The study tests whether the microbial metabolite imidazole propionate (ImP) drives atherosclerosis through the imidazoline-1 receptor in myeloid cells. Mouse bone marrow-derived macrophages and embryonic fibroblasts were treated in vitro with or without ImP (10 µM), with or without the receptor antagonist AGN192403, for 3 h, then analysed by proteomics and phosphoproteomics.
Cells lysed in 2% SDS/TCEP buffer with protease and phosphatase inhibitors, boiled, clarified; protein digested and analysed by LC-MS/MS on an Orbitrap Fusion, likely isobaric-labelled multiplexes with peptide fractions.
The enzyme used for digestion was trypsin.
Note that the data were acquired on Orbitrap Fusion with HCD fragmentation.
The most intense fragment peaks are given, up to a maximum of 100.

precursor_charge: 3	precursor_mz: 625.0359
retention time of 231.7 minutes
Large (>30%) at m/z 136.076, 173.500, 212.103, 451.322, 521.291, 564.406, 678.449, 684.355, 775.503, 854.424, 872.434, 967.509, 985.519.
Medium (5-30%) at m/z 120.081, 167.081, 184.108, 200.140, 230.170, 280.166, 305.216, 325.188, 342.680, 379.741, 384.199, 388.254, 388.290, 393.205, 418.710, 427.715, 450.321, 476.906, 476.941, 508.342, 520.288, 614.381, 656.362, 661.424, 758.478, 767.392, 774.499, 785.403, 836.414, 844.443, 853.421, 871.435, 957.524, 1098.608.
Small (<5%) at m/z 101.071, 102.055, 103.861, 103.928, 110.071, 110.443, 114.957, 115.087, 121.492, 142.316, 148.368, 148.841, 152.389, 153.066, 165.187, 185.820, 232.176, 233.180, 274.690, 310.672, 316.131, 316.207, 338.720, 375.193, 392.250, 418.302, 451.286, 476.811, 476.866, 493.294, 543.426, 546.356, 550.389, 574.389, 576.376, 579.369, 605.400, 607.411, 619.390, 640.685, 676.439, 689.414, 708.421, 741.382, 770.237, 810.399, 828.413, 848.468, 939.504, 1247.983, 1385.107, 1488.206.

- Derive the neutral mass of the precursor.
  Result 1872.086 Da; calc: (m/z − 1.00728) × 3.

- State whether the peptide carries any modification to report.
  Yes, the peptide bears a TMTpro tag on the N-terminus and a TMTpro tag on K11.

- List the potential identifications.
  (+304.21)-SEYTSLLPNLK(+304.21) [0.99]

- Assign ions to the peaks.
  451.322: y1; 564.406: y2; 678.449: y3; 775.503: y4; 388.254: y4++; 392.250: b1; 521.291: b2; 684.355: b3; 785.403: b4; 872.434: b5; 985.519: b6; 1098.608: b7; 661.424: y3-NH3; 758.478: y4-NH3; 379.741: y4-NH3++; 767.392: b4-H2O; 854.424: b5-H2O; 967.509: b6-H2O; 493.294: a2; 656.362: a3; 844.443: a5; 957.524: a6; 184.108: internal-PN-CO; 212.103: internal-PN; 325.188: internal-LPN; 102.055: imm E; 136.076: imm Y; 305.216: whole tag

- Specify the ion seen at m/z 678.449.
  Peak at m/z 678.449, assigned y3: the last 3 residues (NLK), charge 1+.